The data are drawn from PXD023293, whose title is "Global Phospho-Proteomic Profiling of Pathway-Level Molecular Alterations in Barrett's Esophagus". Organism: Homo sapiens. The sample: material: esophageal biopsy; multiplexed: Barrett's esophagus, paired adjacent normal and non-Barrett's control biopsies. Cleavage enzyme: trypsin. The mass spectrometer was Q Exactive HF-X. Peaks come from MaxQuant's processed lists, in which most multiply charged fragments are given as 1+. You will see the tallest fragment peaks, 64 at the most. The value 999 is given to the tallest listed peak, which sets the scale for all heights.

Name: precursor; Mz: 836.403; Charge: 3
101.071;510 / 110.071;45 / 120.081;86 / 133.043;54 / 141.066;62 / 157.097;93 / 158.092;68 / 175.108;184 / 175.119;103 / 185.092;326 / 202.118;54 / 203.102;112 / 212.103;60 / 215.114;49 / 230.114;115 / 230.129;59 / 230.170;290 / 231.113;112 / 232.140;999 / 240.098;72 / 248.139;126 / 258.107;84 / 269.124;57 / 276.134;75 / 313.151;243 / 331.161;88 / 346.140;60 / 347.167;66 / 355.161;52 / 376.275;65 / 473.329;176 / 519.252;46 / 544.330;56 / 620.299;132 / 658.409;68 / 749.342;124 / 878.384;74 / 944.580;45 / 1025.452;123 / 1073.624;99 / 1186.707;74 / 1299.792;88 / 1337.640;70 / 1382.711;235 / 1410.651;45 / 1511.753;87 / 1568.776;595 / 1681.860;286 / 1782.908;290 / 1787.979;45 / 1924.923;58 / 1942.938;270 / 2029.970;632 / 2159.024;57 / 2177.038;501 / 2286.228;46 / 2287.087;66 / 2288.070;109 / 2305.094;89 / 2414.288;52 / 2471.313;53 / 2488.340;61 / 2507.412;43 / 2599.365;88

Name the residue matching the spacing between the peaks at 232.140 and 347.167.
The gap is 115.027, which matches aspartate (D), residue mass 115.027.

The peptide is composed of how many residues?
Length: 20 residues.

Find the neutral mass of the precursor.
Mass (neutral) 2506.187 Da, computed as (m/z − 1.00728) × 3.

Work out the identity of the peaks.
175.119 -> y1+ +R, 232.140 -> y2+ +G, 347.167 -> y3+ +D, 519.252 -> y5+ +TA, 620.299 -> y6+ +T, 749.342 -> y7+ +E, 878.384 -> y8+ +E, 1025.452 -> y9+ +F, 1382.711 -> y10+ +K(tmt), 1511.753 -> y11+ +E, 1568.776 -> y12+ +G, 1681.860 -> y13+ +L, 1782.908 -> y14+ +T, 1942.938 -> y15+ +C(cam), 2029.970 -> y16+ +S, 2177.038 -> y17+ +F, 2305.094 -> y18+ +Q, 203.102 -> b2+ +TT, 331.161 -> b3+ +Q, 158.092 -> y1-NH3+, 215.114 -> y2-NH3+, 1924.923 -> y15-H2O+, 2159.024 -> y17-H2O+, 2287.087 -> y18-H2O+, 2288.070 -> y18-NH3+, 185.092 -> b2-H2O+, 313.151 -> b3-H2O+, 175.108 -> a2+, 202.118 -> internal TQ-CO, 212.103 -> internal TQ-H2O, 230.114 -> internal TQ, 248.139 -> internal QF-CO, 276.134 -> internal QF, 544.330 -> internal GEK(tmt), 101.071 -> Q immonium, 120.081 -> F immonium, 133.043 -> C(cam) immonium, 230.170 -> tag ion

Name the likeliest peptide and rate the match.
  TTQFSC(cam)TLGEK(tmt)FEETTADGR (99%)

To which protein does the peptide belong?
Fatty acid-binding protein 5 (FABP5, Q01469), residues 62 to 81.

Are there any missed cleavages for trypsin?
Yes, 1: after K11.

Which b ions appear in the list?
b2 and b3.